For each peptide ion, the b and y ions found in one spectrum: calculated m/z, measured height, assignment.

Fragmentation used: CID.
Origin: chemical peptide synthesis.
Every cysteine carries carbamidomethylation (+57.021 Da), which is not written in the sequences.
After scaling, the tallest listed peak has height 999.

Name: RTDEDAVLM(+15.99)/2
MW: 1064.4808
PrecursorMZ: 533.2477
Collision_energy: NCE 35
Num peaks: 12
166.053 250 y1
279.137 709 y2
378.206 80 y3
394.183 30 b7^2
449.243 20 y4
450.725 60 b8^2
502.226 120 b4
564.270 10 y5
617.253 30 b5
688.290 120 b6
787.358 999 b7
900.442 819 b8

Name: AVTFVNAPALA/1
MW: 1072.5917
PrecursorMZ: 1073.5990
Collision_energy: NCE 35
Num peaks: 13
371.229 60 y4
419.229 10 b4
442.266 40 y5
518.297 30 b5
556.309 110 y6
632.340 30 b6
655.377 30 y7
703.377 779 b7
800.430 20 b8
802.446 40 y8
871.467 120 b9
903.493 40 y9
984.551 999 b10

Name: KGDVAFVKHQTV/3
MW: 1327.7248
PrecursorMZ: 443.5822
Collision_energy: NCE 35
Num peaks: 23
219.134 182 y2
301.151 91 b3
306.677 45 y5^2
309.666 45 b6^2
347.193 136 y3
356.211 136 y6^2
400.219 182 b4
423.248 91 b8^2
429.745 182 y7^2
465.264 45 y8^2
471.256 272 b5
484.251 136 y4
491.777 136 b9^2
514.798 182 y9^2
555.806 500 b10^2
572.311 182 y10^2
600.822 999 y11^2
606.330 908 b11^2
612.346 272 y5
618.325 318 b6
711.415 136 y6
717.393 91 b7
858.483 45 y7

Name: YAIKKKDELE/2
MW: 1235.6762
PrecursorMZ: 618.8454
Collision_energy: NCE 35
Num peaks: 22
235.108 160 b2
261.145 70 y2
302.694 40 b5^2
348.192 50 b3
390.187 20 y3
424.255 30 b7^2
445.253 60 y7^2
476.287 30 b4
488.777 110 b8^2
501.795 390 y8^2
505.214 20 y4
537.314 150 y9^2
545.319 999 b9^2
604.382 70 b5
633.309 140 y5
732.477 70 b6
761.404 370 y6
847.504 150 b7
889.499 270 y7
976.546 120 b8
1002.583 110 y8
1089.630 30 b9

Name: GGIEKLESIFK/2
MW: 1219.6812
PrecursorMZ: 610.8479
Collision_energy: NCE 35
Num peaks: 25
228.134 150 b3
243.140 130 b5^2
294.181 430 y2
312.174 60 y5^2
357.177 190 b4
364.203 10 b7^2
368.716 20 y6^2
407.265 90 y3
432.763 130 y7^2
464.261 90 b9^2
485.272 250 b5
494.297 549 y4
497.284 330 y8^2
537.795 120 b10^2
553.826 220 y9^2
582.337 400 y10^2
598.356 340 b6
623.340 390 y5
727.398 400 b7
736.424 999 y6
814.430 150 b8
864.519 899 y7
927.515 470 b9
993.562 440 y8
1074.583 350 b10

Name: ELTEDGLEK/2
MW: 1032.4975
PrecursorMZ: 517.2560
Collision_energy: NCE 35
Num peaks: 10
243.134 75 b2
276.155 209 y2
345.669 60 y6^2
389.239 45 y3
396.193 999 y7^2
446.261 388 y4
473.224 15 b4
561.288 865 y5
690.330 507 y6
791.378 432 y7

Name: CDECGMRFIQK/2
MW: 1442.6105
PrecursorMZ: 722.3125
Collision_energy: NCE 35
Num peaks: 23
275.171 60 y2
276.065 80 b2
388.255 60 y3
405.107 100 b3
455.154 30 b7^2
520.262 90 y8^2
528.688 80 b8^2
535.324 200 y4
565.138 50 b4
584.784 999 y9^2
622.160 20 b5
642.297 50 y10^2
649.260 140 b10^2
691.425 290 y5
753.200 50 b6
822.465 30 y6
879.487 130 y7
909.301 140 b7
1039.518 140 y8
1056.370 120 b8
1168.560 100 y9
1169.454 539 b9
1297.512 310 b10

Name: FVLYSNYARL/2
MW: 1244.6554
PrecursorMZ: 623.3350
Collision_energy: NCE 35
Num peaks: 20
247.144 390 b2
288.203 120 y2
359.240 140 y3
360.228 280 b3
443.725 40 y7^2
500.267 340 y8^2
522.303 140 y4
523.292 180 b4
549.801 120 y9^2
557.788 689 b9^2
610.324 50 b5
636.346 200 y5
723.378 799 y6
724.366 260 b6
886.442 759 y7
887.430 360 b7
958.467 70 b8
999.526 999 y8
1098.594 10 y9
1114.568 20 b9

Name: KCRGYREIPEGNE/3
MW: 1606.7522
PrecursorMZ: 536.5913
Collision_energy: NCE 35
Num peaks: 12
262.103 20 y2
319.125 20 y3
475.735 120 b7^2
532.277 20 b8^2
545.220 50 y5
580.803 30 b9^2
645.325 350 b10^2
660.321 10 y11^2
665.319 40 b5
673.835 180 b11^2
730.857 999 b12^2
740.336 60 y12^2

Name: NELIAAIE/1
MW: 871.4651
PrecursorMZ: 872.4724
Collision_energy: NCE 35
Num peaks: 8
357.177 60 b3
403.219 10 y4
470.261 70 b4
516.303 20 y5
541.298 70 b5
612.335 490 b6
629.387 20 y6
725.419 999 b7

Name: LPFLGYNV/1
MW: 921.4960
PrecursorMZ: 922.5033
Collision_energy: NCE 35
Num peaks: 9
358.213 200 b3
452.214 20 y4
471.297 120 b4
528.318 120 b5
565.298 190 y5
691.381 799 b6
712.366 200 y6
805.424 999 b7
809.419 410 y7

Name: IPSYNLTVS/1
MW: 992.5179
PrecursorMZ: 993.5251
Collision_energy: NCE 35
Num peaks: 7
461.239 40 b4
533.293 10 y5
575.282 629 b5
688.366 350 b6
789.414 200 b7
880.441 90 y8
888.483 999 b8